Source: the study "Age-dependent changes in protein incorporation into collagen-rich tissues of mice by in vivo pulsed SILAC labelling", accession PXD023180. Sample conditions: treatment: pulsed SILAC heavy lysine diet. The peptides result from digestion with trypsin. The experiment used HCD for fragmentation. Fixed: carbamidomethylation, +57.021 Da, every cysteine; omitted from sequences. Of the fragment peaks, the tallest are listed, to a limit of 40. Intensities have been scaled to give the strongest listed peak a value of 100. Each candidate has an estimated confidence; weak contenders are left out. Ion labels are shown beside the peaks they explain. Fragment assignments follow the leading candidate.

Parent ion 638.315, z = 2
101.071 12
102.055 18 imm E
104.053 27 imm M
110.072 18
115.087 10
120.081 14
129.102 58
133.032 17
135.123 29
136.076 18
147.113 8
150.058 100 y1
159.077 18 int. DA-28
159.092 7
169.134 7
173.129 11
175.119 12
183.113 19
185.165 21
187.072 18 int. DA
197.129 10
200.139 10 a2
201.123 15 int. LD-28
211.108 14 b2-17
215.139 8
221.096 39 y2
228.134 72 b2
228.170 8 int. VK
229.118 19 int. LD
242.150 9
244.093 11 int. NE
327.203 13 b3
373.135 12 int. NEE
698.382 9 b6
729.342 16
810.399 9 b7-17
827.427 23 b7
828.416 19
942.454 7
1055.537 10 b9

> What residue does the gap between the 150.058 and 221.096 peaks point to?
With a residue mass of 71.037, alanine (A) matches the gap of 71.038.

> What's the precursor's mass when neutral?
The calculation (m/z − 1.00728) × 2 returns 1274.615 Da.

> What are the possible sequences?
* LNVKNEELDAM, probability 99%

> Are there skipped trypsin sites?
1, namely after K4.

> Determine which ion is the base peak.
The annotation at m/z 150.058 is y1, which stands for the last residue (M), charge 1+.

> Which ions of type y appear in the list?
y1 and y2.